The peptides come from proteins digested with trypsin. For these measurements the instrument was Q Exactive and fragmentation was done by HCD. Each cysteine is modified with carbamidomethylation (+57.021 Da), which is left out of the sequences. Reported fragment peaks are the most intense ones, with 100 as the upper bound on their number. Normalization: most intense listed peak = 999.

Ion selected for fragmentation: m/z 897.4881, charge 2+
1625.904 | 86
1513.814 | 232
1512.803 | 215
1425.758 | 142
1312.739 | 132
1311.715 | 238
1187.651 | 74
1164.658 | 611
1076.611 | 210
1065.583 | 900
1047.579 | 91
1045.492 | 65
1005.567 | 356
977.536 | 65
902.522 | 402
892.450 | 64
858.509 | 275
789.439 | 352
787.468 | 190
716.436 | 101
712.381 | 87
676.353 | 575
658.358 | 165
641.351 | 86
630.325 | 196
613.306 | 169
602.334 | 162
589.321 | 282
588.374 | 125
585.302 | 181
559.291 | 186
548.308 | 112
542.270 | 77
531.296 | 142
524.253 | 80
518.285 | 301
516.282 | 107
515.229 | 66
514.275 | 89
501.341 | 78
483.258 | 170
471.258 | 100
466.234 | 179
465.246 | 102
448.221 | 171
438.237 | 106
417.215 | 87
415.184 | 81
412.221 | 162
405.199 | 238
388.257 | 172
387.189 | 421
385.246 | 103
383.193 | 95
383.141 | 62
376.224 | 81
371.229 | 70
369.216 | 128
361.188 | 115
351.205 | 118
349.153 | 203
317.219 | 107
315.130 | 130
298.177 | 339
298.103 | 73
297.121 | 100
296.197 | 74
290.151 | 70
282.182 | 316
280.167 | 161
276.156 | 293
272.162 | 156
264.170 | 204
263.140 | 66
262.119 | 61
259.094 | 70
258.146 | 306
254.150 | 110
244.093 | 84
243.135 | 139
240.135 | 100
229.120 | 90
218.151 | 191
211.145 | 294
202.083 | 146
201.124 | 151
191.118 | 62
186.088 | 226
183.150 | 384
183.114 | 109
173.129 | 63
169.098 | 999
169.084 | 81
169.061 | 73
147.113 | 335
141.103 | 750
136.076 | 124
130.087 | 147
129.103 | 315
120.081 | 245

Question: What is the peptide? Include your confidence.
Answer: APLSNFVYLLSAIEEK (0.99)

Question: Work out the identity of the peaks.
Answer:
b2	169.098
y9	1065.583
a2	141.103
y10	1164.658
y6	676.353
y3-H2O	387.189
y8	902.522
internal PL-CO	183.150
y7	789.439
internal PLS	298.177
y1	147.113
b3	282.182
y1-H2O	129.103
y2-H2O	258.146
y4	518.285
internal PL	211.145
y2	276.156
y5	589.321
imm F	120.081
y3	405.199
y11	1311.715
y13 13C	1513.814
y13	1512.803
b3-H2O	264.170
internal SNF	349.153
b6	630.325
internal PLSNF	559.291
b5-NH3	466.234
internal SNFV	448.221
b5	483.258
b6-NH3	613.306
internal PLSNFV	658.358
internal PLSN	412.221
a6	602.334
internal PLS-H2O	280.167
internal LSA	272.162
internal LS	201.124
y1-NH3	130.087
internal SN	202.083
y12	1425.758
internal IE	243.135
b4	369.216
imm Y	136.076
b4-H2O	351.205
internal NFV	361.188
internal LSA-H2O	254.150
internal LS-H2O	183.114
internal LLSA	385.246
b5-H2O	465.246
y9-H2O	1047.579
y14	1625.904
internal VYL	376.224
internal NFVY	524.253
b11-H2O	1187.651
internal EE	259.094
internal VY	263.140
b8	892.450
internal LS-CO	173.129
internal NF	262.119